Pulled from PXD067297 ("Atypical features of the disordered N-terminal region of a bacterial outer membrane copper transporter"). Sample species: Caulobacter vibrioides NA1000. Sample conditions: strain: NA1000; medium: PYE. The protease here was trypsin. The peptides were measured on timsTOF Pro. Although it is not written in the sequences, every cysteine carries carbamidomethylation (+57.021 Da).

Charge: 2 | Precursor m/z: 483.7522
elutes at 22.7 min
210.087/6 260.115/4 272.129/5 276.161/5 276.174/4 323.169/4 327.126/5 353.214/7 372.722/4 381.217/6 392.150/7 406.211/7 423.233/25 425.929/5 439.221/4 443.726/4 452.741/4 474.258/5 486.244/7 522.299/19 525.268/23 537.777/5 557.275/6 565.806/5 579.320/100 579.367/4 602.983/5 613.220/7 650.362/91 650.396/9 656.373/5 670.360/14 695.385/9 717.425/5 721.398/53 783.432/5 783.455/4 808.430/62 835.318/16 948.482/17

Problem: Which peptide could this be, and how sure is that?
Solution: GTSAAGVFTR
Assignment confidence: 99%

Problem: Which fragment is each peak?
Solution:
276.161: y2
406.211: y3-NH3
423.233: y3
522.299: y4
579.320: y5
650.362: y6
721.398: y7
808.430: y8